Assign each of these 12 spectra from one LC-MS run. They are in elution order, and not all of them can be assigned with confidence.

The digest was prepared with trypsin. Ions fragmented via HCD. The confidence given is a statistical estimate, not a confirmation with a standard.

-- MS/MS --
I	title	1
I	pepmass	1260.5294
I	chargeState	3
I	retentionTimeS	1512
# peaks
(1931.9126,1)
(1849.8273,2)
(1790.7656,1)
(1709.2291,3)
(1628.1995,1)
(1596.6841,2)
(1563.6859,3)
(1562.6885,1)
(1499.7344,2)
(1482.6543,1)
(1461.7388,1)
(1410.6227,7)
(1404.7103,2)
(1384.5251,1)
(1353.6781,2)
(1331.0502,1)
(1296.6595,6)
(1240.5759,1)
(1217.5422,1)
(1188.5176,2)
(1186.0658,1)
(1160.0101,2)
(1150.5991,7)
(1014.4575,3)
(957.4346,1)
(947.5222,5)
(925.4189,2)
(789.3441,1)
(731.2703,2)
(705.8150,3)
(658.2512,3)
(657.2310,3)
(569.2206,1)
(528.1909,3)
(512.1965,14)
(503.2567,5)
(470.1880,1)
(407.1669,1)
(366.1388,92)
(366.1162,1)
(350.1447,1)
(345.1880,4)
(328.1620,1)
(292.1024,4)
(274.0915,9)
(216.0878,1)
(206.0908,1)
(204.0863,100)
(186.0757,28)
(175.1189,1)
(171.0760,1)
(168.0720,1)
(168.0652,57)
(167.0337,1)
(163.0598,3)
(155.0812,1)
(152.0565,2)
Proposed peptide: none found

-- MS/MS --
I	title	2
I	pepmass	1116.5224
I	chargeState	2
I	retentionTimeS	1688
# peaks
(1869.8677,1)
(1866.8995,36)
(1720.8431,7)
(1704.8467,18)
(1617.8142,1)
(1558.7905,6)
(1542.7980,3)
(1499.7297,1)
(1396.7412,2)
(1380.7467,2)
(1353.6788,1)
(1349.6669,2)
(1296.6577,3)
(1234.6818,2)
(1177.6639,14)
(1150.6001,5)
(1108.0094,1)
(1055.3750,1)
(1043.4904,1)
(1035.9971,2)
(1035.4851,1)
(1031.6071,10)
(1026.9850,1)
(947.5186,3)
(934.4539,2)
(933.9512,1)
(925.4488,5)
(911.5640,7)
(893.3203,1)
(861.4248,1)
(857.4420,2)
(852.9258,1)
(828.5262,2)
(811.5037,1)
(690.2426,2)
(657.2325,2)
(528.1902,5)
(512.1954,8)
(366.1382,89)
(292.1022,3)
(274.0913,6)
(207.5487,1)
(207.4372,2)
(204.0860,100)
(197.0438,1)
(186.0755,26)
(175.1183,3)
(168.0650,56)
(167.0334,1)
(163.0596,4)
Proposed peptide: none found

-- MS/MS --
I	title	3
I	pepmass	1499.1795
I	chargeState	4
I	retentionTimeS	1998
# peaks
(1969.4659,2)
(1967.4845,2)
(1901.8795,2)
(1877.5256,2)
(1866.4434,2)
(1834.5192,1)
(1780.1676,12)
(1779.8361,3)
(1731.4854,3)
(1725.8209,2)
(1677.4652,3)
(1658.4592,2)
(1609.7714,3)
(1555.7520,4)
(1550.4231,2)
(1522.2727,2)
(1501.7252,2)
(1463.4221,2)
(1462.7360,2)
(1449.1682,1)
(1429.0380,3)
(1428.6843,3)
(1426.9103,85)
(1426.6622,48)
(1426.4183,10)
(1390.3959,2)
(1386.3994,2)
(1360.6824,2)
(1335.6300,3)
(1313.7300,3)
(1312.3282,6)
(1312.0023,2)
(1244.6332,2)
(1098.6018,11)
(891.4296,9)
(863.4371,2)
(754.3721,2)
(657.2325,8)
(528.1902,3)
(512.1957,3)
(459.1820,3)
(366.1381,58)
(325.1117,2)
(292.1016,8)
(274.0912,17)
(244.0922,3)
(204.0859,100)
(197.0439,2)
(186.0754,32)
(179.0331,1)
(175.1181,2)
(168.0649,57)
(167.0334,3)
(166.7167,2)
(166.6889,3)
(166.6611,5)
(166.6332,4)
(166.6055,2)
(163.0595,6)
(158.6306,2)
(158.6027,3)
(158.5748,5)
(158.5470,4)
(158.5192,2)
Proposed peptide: DQNTPVVHPPPTPGSC[Carbamidomethyl]GHGGVVN[Glycan:HexNAc5Hex5Fuc1NeuAc1]ISKPSVVQLNWR
Posterior probability: 90%
Annotation:
m/z 204.0859: HexNAc
m/z 366.1381: HexHexNAc
m/z 168.0649: HexNAc-2H2O
m/z 186.0754: HexNAc-H2O
m/z 274.0912: NeuAc-H2O
m/z 1098.6018: y9
m/z 891.4296: b8
m/z 657.2325: HexHexNAcNeuAc
m/z 292.1016: NeuAc
m/z 459.1820: b4
m/z 528.1902: Hex2HexNAc
m/z 1313.7300: y11
m/z 512.1957: HexHexNAcFuc
m/z 244.0922: b2
m/z 1360.6824: Y1+Fuc+++
m/z 863.4371: a8
m/z 175.1181: y1
m/z 1967.4845: Y1++
m/z 754.3721: b7

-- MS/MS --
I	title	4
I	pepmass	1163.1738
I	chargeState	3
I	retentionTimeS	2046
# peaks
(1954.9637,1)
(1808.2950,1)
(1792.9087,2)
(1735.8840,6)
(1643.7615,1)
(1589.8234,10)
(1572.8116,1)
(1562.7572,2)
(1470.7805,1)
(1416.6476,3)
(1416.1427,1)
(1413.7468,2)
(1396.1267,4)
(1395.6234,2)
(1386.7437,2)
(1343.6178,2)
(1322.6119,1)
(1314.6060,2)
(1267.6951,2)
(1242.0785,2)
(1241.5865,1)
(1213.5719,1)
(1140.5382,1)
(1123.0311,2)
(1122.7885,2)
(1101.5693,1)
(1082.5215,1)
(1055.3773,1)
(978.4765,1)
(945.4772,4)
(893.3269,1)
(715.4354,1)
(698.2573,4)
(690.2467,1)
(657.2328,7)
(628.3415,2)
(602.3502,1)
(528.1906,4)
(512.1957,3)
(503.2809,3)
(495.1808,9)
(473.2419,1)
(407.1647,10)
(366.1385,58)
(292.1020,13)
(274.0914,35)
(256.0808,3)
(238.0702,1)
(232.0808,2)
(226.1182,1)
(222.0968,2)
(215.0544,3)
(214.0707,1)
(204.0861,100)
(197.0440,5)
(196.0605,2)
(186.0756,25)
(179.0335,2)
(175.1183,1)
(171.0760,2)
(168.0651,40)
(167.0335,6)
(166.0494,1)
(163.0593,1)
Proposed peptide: EVN[Glycan:HexNAc5Hex4Fuc1NeuAc1]DTLLVNELK
Posterior probability: 90%
Annotation:
m/z 204.0861: HexNAc
m/z 366.1385: HexHexNAc
m/z 168.0651: HexNAc-2H2O
m/z 274.0914: NeuAc-H2O
m/z 186.0756: HexNAc-H2O
m/z 292.1020: NeuAc
m/z 1589.8234: Y1
m/z 657.2328: HexHexNAcNeuAc
m/z 1735.8840: Y1+Fuc
m/z 528.1906: Hex2HexNAc
m/z 512.1957: HexHexNAcFuc
m/z 503.2809: y4
m/z 1386.7437: Y0
m/z 1792.9087: Y2
m/z 715.4354: y6
m/z 602.3502: y5
m/z 1954.9637: Y3

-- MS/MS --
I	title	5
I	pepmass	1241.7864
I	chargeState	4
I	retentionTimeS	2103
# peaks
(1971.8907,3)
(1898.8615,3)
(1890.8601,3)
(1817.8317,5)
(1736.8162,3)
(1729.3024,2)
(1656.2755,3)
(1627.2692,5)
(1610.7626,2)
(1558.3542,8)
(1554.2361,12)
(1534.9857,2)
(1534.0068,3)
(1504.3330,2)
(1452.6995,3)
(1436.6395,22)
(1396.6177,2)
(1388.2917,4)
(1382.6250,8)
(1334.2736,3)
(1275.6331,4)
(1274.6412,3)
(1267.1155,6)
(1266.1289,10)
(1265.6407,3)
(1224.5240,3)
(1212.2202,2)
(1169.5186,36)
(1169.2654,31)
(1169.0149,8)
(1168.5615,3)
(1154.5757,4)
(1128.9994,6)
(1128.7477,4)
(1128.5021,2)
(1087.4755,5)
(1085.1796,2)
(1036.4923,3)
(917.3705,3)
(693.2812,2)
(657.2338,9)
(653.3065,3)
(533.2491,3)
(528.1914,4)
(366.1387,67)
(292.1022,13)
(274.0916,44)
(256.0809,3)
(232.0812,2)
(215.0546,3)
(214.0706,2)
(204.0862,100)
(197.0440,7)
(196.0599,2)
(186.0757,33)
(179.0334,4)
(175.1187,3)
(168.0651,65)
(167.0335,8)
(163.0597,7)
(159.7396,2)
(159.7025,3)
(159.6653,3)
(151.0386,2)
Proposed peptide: IQGEEIVFHDLN[Glycan:HexNAc4Hex5Fuc1NeuAc1]LTAHGISHC[Carbamidomethyl]PTC[Carbamidomethyl]R
Posterior probability: 90%
Annotation:
m/z 204.0862: HexNAc
m/z 366.1387: HexHexNAc
m/z 168.0651: HexNAc-2H2O
m/z 274.0916: NeuAc-H2O
m/z 186.0757: HexNAc-H2O
m/z 292.1022: NeuAc
m/z 1554.2361: Y1++
m/z 657.2338: HexHexNAcNeuAc
m/z 1627.2692: Y1+Fuc++
m/z 1087.4755: y9
m/z 1817.8317: Y4++
m/z 528.1914: Hex2HexNAc
m/z 1736.8162: y15
m/z 533.2491: y4
m/z 917.3705: y7
m/z 1168.5615: b10
m/z 1452.6995: Y0++
m/z 1971.8907: y17-NH3
m/z 1898.8615: Y5++
m/z 1224.5240: y10
m/z 653.3065: b6-NH3
m/z 175.1187: y1
m/z 693.2812: y5
m/z 1396.6177: y12
m/z 1085.1796: Y1+Fuc+++
m/z 1212.2202: Y4+++

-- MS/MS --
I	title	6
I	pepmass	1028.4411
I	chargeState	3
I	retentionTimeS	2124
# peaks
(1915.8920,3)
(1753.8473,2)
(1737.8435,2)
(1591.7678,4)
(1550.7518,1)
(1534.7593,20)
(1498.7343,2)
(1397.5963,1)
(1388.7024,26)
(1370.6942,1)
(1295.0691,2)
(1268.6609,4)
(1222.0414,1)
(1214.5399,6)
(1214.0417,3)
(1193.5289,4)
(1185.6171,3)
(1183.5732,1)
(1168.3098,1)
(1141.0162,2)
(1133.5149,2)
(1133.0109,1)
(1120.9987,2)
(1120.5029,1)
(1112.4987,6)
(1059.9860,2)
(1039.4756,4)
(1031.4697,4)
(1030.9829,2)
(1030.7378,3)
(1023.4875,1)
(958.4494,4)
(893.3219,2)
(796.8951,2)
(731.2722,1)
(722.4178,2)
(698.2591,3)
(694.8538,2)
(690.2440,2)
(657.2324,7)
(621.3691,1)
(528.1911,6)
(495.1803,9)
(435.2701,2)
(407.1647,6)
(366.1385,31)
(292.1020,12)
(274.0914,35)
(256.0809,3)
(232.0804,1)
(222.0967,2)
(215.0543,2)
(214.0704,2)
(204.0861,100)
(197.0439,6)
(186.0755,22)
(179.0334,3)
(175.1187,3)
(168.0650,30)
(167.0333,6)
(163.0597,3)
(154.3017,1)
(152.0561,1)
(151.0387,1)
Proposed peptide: SYN[Glycan:HexNAc4Hex4Fuc1NeuAc1]VTSVLFR
Posterior probability: 90%
Annotation:
m/z 204.0861: HexNAc
m/z 274.0914: NeuAc-H2O
m/z 366.1385: HexHexNAc
m/z 168.0650: HexNAc-2H2O
m/z 1388.7024: Y1
m/z 186.0755: HexNAc-H2O
m/z 1534.7593: Y1+Fuc
m/z 292.1020: NeuAc
m/z 657.2324: HexHexNAcNeuAc
m/z 528.1911: Hex2HexNAc
m/z 958.4494: Y4++
m/z 1591.7678: Y2
m/z 1039.4756: Y5++
m/z 1185.6171: Y0
m/z 175.1187: y1
m/z 1915.8920: Y4
m/z 1737.8435: Y2+Fuc
m/z 722.4178: y6
m/z 694.8538: Y1++
m/z 1753.8473: Y3
m/z 435.2701: y3
m/z 621.3691: y5

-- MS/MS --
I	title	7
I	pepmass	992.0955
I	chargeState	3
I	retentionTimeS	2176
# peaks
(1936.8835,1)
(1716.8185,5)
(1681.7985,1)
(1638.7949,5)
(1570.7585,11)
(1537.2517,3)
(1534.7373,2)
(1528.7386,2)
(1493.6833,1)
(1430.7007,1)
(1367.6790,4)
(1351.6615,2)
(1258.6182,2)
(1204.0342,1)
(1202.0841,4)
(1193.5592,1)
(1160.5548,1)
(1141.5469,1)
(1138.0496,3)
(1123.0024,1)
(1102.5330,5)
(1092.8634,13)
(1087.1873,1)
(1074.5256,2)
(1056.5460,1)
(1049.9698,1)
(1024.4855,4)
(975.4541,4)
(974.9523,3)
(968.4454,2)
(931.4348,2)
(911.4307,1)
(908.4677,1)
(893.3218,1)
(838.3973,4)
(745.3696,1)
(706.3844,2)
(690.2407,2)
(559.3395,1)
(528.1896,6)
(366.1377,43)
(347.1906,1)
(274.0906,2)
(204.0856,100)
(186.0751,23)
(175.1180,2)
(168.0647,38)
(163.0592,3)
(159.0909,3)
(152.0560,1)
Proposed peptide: N[Glycan:HexNAc4Hex4Fuc1]MTLFSDLVAEK
Posterior probability: 90%
Annotation:
m/z 204.0856: HexNAc
m/z 366.1377: HexHexNAc
m/z 168.0647: HexNAc-2H2O
m/z 186.0751: HexNAc-H2O
m/z 1570.7585: Y1
m/z 528.1896: Hex2HexNAc
m/z 1716.8185: Y1+Fuc
m/z 1367.6790: Y0
m/z 1074.5256: b10-H2O
m/z 968.4454: Y3++
m/z 908.4677: y8
m/z 559.3395: y5
m/z 347.1906: y3

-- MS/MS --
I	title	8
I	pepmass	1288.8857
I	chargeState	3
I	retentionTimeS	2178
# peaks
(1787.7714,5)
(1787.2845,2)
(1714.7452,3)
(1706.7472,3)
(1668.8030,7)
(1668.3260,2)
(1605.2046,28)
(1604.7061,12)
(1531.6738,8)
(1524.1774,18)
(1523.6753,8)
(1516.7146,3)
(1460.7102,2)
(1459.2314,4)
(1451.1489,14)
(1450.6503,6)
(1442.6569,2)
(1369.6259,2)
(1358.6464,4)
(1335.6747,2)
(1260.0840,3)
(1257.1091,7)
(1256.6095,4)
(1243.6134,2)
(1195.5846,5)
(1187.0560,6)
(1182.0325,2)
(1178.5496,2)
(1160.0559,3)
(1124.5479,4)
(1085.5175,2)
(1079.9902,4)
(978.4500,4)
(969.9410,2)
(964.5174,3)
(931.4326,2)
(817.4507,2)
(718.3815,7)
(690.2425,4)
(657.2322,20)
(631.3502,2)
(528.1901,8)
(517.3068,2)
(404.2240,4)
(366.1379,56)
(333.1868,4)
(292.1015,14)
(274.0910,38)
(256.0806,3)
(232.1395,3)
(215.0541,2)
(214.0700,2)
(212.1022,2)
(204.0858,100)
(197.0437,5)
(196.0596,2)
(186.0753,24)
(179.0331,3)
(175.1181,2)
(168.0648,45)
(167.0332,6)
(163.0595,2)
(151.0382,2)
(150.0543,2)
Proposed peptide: ITPNNN[Glycan:HexNAc3Hex4Fuc1NeuAc1]GTYAC[Carbamidomethyl]FVSNLATGR
Posterior probability: 90%
Annotation:
m/z 204.0858: HexNAc
m/z 366.1379: HexHexNAc
m/z 168.0648: HexNAc-2H2O
m/z 274.0910: NeuAc-H2O
m/z 186.0753: HexNAc-H2O
m/z 657.2322: HexHexNAcNeuAc
m/z 292.1015: NeuAc
m/z 1451.1489: Y4++ isotope
m/z 1531.6738: Y5++
m/z 528.1901: Hex2HexNAc
m/z 718.3815: y7
m/z 1450.6503: Y4++
m/z 1187.0560: Y1++
m/z 1195.5846: y11
m/z 1124.5479: y10
m/z 1358.6464: y12
m/z 978.4500: y18++
m/z 333.1868: y3
m/z 404.2240: y4
m/z 1516.7146: y14
m/z 232.1395: y2
m/z 964.5174: y9
m/z 1260.0840: Y1+Fuc++
m/z 175.1181: y1
m/z 212.1022: int(PN)
m/z 817.4507: y8
m/z 1085.5175: Y0++
m/z 1369.6259: Y3++
m/z 517.3068: y5
m/z 1442.6569: y13-NH3
m/z 969.9410: y18-NH3++
m/z 1178.5496: y11-NH3
m/z 631.3502: y6

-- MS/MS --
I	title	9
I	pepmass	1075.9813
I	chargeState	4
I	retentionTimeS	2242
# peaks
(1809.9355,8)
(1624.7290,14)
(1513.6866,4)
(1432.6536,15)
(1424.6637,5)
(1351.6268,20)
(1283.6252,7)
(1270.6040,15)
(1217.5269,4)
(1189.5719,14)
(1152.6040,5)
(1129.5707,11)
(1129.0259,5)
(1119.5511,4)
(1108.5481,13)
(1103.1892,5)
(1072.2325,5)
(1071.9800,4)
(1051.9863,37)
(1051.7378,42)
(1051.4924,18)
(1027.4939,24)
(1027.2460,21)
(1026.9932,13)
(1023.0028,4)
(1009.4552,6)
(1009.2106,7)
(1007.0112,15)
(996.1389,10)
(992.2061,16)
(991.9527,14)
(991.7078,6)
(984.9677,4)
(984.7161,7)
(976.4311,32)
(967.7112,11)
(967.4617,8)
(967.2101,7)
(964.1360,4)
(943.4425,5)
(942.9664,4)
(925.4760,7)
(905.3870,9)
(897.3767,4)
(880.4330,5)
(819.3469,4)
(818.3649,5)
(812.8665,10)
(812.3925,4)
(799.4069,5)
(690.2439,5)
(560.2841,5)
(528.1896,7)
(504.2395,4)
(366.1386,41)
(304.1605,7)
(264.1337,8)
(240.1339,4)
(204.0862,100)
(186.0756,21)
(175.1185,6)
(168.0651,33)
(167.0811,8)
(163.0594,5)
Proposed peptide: LNDTTLQVLNTWYTK plus an N-glycan near 2491 Da; its composition is open
Posterior probability: 90%
Annotation:
m/z 204.0862: HexNAc
m/z 366.1386: HexHexNAc
m/z 168.0651: HexNAc-2H2O
m/z 186.0756: HexNAc-H2O
m/z 1351.6268: Y5++
m/z 1270.6040: Y4++
m/z 1007.0112: Y1++
m/z 1189.5719: Y3++
m/z 1108.5481: Y2++
m/z 1809.9355: Y0
m/z 528.1896: Hex2HexNAc
m/z 925.4760: y7
m/z 1152.6040: y9
m/z 812.3925: y6

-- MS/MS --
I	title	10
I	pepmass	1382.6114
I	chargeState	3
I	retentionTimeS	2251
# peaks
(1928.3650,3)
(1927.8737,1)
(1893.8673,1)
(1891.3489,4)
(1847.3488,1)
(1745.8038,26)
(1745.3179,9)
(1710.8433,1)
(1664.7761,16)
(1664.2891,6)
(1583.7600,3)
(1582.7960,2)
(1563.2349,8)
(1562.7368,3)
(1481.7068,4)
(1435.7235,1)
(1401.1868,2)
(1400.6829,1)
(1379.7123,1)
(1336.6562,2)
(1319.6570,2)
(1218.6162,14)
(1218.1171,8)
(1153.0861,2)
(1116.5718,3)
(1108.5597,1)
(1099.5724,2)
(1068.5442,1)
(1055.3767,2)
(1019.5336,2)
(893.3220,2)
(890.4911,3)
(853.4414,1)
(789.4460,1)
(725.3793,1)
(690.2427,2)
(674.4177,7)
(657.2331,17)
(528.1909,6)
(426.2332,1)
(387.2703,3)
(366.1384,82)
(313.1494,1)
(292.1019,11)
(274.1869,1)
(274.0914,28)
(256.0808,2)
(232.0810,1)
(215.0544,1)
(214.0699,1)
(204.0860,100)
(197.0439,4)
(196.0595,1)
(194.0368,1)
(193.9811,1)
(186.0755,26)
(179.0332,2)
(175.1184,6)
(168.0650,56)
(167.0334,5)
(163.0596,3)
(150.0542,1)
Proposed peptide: LDAPTNLQFVN[Glycan:HexNAc4Hex5NeuAc1]ETDSTVLVR
Posterior probability: 90%
Annotation:
m/z 204.0860: HexNAc
m/z 366.1384: HexHexNAc
m/z 168.0650: HexNAc-2H2O
m/z 274.0914: NeuAc-H2O
m/z 186.0755: HexNAc-H2O
m/z 657.2331: HexHexNAcNeuAc
m/z 1218.6162: Y1++ isotope
m/z 292.1019: NeuAc
m/z 1218.1171: Y1++
m/z 1563.2349: Y5++ isotope
m/z 674.4177: y6
m/z 528.1909: Hex2HexNAc
m/z 175.1184: y1
m/z 1481.7068: Y4++
m/z 1562.7368: Y5++
m/z 387.2703: y3
m/z 890.4911: y8
m/z 1401.1868: Y3++ isotope
m/z 1019.5336: y9
m/z 1319.6570: Y2++
m/z 1099.5724: b10
m/z 274.1869: y2
m/z 313.1494: int(PTN)
m/z 725.3793: b7
m/z 789.4460: y7
m/z 853.4414: b8
m/z 1400.6829: Y3++
m/z 1379.7123: y12
m/z 426.2332: int(PTNL)

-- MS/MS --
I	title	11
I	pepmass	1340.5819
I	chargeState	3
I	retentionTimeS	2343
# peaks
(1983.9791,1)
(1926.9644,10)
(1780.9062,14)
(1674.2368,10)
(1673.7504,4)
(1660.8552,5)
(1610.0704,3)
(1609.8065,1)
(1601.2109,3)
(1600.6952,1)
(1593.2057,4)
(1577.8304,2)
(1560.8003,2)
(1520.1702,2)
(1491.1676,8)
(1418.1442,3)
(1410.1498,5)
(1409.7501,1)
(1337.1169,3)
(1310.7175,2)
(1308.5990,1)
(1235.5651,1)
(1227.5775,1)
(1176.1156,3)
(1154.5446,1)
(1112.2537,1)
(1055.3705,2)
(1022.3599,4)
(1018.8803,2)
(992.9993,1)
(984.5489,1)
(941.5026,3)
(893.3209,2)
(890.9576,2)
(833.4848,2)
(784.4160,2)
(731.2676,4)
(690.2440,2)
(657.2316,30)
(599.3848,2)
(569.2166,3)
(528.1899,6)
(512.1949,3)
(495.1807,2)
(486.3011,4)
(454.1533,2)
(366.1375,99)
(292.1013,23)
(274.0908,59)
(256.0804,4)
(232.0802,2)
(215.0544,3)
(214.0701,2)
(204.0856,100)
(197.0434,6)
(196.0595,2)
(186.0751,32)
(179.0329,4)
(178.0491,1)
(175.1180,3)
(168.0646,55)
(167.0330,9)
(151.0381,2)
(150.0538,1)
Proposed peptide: MIENGSLSFLPTLR plus an N-glycan near 2442 Da; its composition is open
Posterior probability: 90%
Annotation:
m/z 204.0856: HexNAc
m/z 366.1375: HexHexNAc
m/z 168.0646: HexNAc-2H2O
m/z 186.0751: HexNAc-H2O
m/z 1780.9062: Y1
m/z 1926.9644: Y1+Fuc
m/z 528.1899: Hex2HexNAc
m/z 486.3011: y4
m/z 175.1180: y1
m/z 512.1949: HexHexNAcFuc
m/z 890.9576: Y1++
m/z 1577.8304: Y0
m/z 599.3848: y5
m/z 833.4848: y7
m/z 1983.9791: Y2
m/z 1154.5446: Y4++
m/z 1235.5651: Y5++

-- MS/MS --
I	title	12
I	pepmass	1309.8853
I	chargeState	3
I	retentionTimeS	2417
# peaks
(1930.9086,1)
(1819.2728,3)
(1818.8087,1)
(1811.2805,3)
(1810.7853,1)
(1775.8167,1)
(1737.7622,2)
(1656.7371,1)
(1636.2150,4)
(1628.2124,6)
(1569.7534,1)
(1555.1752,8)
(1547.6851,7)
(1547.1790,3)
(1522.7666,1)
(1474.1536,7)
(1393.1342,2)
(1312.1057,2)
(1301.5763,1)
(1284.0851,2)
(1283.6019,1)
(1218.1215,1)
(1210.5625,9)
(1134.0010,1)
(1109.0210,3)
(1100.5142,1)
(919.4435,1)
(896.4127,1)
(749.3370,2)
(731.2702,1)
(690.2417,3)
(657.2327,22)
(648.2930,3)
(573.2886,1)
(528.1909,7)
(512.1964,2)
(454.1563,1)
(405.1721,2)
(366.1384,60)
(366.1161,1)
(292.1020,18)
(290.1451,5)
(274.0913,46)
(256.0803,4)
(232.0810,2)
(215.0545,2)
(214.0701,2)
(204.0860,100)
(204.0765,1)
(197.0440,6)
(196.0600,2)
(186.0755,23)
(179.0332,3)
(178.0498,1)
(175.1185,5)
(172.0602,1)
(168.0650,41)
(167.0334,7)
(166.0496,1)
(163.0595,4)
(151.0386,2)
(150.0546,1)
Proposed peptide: SLGSGGSVSQLFSNFTGSVDDR plus an N-glycan near 1711 Da; its composition is open
Posterior probability: 90%
Annotation:
m/z 204.0860: HexNAc
m/z 366.1384: HexHexNAc
m/z 274.0913: NeuAc-H2O
m/z 168.0650: HexNAc-2H2O
m/z 186.0755: HexNAc-H2O
m/z 657.2327: HexHexNAcNeuAc
m/z 292.1020: NeuAc
m/z 1210.5625: Y1++
m/z 1555.1752: Y5++
m/z 528.1909: Hex2HexNAc
m/z 1474.1536: Y4++
m/z 290.1451: y2
m/z 175.1185: y1
m/z 648.2930: y6
m/z 1109.0210: Y0++
m/z 1312.1057: Y2++
m/z 749.3370: y7
m/z 405.1721: y3
m/z 1393.1342: Y3++
m/z 896.4127: y8
m/z 1569.7534: b16